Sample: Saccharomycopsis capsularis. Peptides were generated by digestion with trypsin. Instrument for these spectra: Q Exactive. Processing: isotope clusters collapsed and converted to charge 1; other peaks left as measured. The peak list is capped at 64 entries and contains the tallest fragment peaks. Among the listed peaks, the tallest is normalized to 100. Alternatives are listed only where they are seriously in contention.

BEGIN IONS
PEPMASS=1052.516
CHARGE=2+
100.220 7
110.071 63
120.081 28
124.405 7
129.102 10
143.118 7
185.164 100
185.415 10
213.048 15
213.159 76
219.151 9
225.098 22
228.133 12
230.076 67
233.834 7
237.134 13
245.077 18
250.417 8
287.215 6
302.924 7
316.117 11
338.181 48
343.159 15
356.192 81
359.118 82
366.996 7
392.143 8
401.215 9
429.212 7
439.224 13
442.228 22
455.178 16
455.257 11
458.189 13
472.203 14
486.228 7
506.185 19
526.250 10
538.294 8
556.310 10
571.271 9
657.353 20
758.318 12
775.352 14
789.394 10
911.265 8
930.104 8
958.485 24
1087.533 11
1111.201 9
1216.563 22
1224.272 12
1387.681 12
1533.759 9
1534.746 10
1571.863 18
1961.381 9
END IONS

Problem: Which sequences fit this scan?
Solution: VINDEFGIEEGLMTTVHSI (almost certain)

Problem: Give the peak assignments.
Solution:
185.164,a2
359.118,int(NDE)
356.192,y3
213.159,b2
230.076,int(ND)
110.071,imm. H
338.181,y3-H2O
120.081,imm. F
958.485,y9
225.098,int(HS)
442.228,b4
657.353,y6
506.185,int(NDEF)
245.077,int(DE)
343.159,int(IND)
472.203,int(INDE)
775.352,b7
237.134,int(VH)
228.133,int(IN)
1087.533,y10
455.257,y4
556.310,y5
1533.759,y14
571.271,b5
538.294,y5-H2O
392.143,int(DEF)

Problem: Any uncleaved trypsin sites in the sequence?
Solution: No missed cleavages.

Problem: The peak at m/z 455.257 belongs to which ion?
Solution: The signal at m/z 455.257 corresponds to y4, namely the last 4 residues (VHSI), charge 1+.